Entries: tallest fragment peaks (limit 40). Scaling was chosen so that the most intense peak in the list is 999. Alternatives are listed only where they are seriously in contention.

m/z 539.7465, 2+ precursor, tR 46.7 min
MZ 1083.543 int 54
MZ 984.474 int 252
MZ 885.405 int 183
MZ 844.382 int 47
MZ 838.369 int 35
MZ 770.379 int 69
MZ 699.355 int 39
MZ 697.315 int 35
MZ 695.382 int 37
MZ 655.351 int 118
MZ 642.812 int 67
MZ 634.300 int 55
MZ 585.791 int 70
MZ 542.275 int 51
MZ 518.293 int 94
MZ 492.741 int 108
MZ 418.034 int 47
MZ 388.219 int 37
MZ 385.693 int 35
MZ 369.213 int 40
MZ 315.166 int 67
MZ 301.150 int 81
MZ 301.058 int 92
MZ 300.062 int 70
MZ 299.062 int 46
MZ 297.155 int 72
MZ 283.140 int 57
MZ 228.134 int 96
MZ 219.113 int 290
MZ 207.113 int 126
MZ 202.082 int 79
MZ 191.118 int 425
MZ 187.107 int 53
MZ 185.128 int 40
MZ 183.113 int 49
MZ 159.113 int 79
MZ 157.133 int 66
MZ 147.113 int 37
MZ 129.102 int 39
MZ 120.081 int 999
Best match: SFFYSNGEK (0.90)
Molecular formula: C50H67N11O16 | Calculated mass: 1077.4767 Da | Backbone bonds with an ion: 3 of 8 | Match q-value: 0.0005 | Source protein: Pkinase-domain-containing protein (A0A0F7SEJ6) | Position in protein: 110-118 | Observed mass: 1077.478 Da | Residues whose order the peaks leave open: S1-F2, Y4-E8
What each peak is: immonium F = 120.081; y1-H2O = 129.102; y1 = 147.113; a2 = 207.113; y3-H2O = 315.166; y6 = 697.315; y7 = 844.382

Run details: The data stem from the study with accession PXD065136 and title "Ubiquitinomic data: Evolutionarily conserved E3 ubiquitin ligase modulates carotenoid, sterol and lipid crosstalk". Origin (species): Phaffia rhodozyma. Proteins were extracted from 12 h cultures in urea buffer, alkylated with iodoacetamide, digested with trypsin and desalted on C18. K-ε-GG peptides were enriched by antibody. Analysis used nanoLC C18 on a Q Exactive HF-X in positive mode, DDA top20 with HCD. Conditions of this sample: strain: CBS 6938; material: cells; time: 12 h culture; extract: K-ε-GG ubiquitin remnant peptide enrichment. Protease: trypsin. Run on Q Exactive HF-X, fragmented with HCD.